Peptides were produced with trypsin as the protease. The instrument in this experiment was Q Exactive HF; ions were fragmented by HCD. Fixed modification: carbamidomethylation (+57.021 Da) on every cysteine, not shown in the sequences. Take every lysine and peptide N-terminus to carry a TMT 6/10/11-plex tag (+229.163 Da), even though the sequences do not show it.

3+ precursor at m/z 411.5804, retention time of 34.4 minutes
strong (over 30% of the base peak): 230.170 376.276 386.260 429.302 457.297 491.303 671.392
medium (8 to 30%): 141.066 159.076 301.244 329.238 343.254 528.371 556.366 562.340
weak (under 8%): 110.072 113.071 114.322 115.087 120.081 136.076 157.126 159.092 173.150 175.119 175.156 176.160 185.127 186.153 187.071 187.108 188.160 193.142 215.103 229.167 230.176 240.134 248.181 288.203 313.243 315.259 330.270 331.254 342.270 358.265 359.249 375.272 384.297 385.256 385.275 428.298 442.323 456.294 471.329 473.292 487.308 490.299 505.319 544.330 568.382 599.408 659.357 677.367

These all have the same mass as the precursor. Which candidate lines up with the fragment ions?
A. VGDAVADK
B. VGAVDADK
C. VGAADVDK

Choice B (VGAVDADK). Tally of matched b and y ions: 6 for A, 9 for B and 5 for C.

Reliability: almost certain
Labelled peaks:
m/z 159.08: int(DA-CO)
m/z 187.07: int(DA)
m/z 187.11: int(VD-CO)
m/z 215.10: int(VD)
m/z 230.17: intact tag
m/z 301.24: a1
m/z 329.24: b1
m/z 358.27: a2
m/z 359.25: y1-NH3
m/z 376.28: y1
m/z 386.26: b2
m/z 429.30: a3
m/z 457.30: b3
m/z 473.29: y2-H2O
m/z 491.30: y2
m/z 528.37: a4
m/z 544.33: y3-H2O
m/z 556.37: b4
m/z 562.34: y3
m/z 659.36: y4-H2O
m/z 671.39: b5
m/z 677.37: y4